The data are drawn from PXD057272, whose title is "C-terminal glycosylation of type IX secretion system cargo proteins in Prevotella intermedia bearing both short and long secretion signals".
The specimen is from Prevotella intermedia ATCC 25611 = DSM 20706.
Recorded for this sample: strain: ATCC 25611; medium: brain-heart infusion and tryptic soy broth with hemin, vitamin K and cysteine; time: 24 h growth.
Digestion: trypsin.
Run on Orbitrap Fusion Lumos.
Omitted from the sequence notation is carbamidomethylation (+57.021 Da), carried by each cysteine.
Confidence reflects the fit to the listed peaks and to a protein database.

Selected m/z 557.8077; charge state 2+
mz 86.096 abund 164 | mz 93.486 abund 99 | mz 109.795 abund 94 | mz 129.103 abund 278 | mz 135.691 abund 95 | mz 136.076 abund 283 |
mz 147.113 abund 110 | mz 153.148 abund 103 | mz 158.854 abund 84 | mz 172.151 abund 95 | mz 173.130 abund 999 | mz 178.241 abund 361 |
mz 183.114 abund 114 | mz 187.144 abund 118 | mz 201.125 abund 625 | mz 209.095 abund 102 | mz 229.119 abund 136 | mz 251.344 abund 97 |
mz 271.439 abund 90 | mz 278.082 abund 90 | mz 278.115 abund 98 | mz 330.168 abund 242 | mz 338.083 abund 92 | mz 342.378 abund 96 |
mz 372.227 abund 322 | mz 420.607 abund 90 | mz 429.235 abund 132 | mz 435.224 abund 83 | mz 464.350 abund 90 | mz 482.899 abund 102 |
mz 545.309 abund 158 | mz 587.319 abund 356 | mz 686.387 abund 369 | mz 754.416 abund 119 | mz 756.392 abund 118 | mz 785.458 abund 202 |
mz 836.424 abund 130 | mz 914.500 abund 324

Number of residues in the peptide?
Peptide length = 11 residues.

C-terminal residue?
Lysine, i.e. K.

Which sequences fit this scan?
SIEVVTNPGAK
Confidence in the match: 99%
Competing matches: none close

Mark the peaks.
mz,ion
86.10,L/I immonium
129.10,y1-H2O
147.11,y1
173.13,a2
183.11,b2-H2O
201.13,b2
229.12,int. EV
330.17,b3
372.23,y4
429.24,b4
587.32,y6
686.39,y7
785.46,y8
914.50,y9

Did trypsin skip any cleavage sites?
None were missed.

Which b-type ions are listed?
b2, b3 and b4.